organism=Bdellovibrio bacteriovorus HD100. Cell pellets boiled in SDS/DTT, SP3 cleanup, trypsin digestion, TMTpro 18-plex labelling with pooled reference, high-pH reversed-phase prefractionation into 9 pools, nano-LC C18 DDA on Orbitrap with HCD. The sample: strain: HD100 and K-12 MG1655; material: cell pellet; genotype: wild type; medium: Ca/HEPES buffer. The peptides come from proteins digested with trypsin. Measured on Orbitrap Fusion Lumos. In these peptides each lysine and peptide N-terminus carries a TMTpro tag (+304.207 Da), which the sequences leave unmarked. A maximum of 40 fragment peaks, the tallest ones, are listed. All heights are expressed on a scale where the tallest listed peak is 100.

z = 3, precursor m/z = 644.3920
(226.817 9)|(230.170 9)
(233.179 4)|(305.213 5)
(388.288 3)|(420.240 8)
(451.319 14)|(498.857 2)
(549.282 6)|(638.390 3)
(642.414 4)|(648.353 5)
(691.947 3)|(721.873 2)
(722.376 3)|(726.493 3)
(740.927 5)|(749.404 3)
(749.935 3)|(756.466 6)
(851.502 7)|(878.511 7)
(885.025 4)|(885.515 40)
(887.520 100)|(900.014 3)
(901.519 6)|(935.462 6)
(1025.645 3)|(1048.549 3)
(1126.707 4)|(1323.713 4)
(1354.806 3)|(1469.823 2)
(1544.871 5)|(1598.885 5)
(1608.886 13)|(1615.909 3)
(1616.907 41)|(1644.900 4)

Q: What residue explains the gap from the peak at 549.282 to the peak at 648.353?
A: Spacing 99.071 -> valine (V), residue mass 99.068.

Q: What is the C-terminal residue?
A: Residue: lysine (K).

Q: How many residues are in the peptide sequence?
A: The peptide is 9 residues long.

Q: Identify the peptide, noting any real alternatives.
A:
1. DEVTGELKK | almost certain, 99%

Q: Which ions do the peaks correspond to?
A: 451.319 y(1); 420.240 b(1); 549.282 b(2); 935.462 b(6); 756.466 y(8)++; 305.213 whole tag; 648.353 b(3); 740.927 b(8)++; 642.414 y(6)++; 691.947 y(7)++; 638.390 precursor-H2O+++; 1048.549 b(7); 749.404 b(4); 498.857 y(3)++

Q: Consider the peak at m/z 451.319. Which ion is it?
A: That's y(1) at m/z 451.319, in other words the last residue (K), charge 1+.

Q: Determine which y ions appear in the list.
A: y1, y3, y6, y7 and y8.